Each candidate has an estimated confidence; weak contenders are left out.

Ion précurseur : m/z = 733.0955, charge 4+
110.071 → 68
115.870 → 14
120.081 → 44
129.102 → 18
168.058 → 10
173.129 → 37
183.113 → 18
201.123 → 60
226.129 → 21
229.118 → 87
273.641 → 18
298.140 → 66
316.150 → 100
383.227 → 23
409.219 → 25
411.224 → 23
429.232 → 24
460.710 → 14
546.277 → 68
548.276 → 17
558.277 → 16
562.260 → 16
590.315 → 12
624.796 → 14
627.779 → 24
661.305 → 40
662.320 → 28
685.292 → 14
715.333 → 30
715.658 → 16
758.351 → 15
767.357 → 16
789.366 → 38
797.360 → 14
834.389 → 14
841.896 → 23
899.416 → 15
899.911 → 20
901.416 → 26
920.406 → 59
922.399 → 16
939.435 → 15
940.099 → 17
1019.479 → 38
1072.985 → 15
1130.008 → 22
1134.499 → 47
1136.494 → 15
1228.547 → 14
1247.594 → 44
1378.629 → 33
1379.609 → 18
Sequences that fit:
1. IDSLLENDRQ(deam)QTHMLDVMQDHFSR (prob. 35%)
2. IDSLLENDRQQ(deam)THMLDVMQDHFSR (prob. 30%)
3. IDSLLEN(deam)DRQQTHMLDVMQDHFSR (prob. 30%)
Same sequence; the site is what is uncertain.
Protein: Clusterin (CLU, P10909); Position in protein: 159-182; Taxon: Homo sapiens; Neutral mass: 2928.353 Da
Peak annotations (best match): 316.15 -> b3, 229.12 -> b2, 110.07 -> immonium H, 546.28 -> y4, 298.14 -> b3-H2O, 201.12 -> a2, 920.41 -> y7, 1134.50 -> y9, 120.08 -> immonium F, 1247.59 -> y10, 661.31 -> y5, 789.37 -> y6, 1019.48 -> y8, 1378.63 -> y11, 409.22 -> y3, 429.23 -> b4, 411.22 -> b4-H2O, 841.90 -> b14^2+, 1130.01 -> y18^2+, 273.64 -> y4^2+, 715.66 -> y17^3+, 767.36 -> b13-H2O^2+, 1072.99 -> y17^2+, 939.44 -> y23^3+, 758.35 -> y12^2+, 834.39 -> y20^3+, 460.71 -> y7^2+

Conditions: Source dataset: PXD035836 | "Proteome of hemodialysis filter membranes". The sample was taken from Homo sapiens. Sample details: material: hemodialysis membrane eluate; clinical group: end stage renal disease; treatment: hemodialysis; extract: chaotropic buffer elution; time: day 9; method: Orbitrap Exploris 480 with FAIMS. Protein digestion was performed with trypsin. Fragmentation was done with HCD.